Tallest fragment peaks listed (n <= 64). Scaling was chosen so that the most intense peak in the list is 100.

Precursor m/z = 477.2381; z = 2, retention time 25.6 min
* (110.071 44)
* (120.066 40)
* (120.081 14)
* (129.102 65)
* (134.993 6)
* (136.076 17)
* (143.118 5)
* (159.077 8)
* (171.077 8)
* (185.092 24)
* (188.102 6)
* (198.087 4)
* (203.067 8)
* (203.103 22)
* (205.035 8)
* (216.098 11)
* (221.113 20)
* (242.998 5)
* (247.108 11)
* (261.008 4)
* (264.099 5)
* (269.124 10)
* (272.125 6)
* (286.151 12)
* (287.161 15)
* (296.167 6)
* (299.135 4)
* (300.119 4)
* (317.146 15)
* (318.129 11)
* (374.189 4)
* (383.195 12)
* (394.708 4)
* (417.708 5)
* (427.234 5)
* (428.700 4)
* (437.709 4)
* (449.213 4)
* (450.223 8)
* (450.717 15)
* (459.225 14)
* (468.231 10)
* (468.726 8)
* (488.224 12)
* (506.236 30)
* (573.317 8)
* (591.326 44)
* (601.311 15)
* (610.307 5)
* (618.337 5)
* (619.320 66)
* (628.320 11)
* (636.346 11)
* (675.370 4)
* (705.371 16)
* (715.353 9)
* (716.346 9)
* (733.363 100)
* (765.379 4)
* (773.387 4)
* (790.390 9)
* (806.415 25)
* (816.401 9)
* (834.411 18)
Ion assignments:
mz,ion
120.07,y1+
221.11,y2+
286.15,b2+
449.21,b3+
506.24,b4+
619.32,b5+
733.36,b6+
834.41,b7+
417.71,b7++
203.10,y2-H2O+
317.15,y3-H2O+
318.13,y3-NH3+
806.42,y7-H2O+
269.12,b2-NH3+
488.22,b4-H2O+
601.31,b5-H2O+
715.35,b6-H2O+
816.40,b7-H2O+
591.33,a5+
705.37,a6+
468.23,precursor-H2O++
468.73,precursor-NH3++
188.10,internal NT-CO
198.09,internal NT-H2O
216.10,internal NT
136.08,imm(Y)
Best match: ERYGINTT
Confidence in the match: 99%
Close rivals: -
Formula: C40H64N12O15
Calculated monoisotopic mass: 952.4614 Da
Precursor error: +0.2 ppm
Intensity explained: 58%
Backbone bonds with an ion: 6 of 7
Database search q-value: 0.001
Taxon: Homo sapiens
Precursor neutral mass: 952.462 Da

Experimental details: The study's record names Escherichia coli and Homo sapiens. Recorded for this sample: strain: A549; material: cells. Digestion: none; peptides measured without protease treatment. Data were collected with HCD fragmentation on Orbitrap Exploris 480.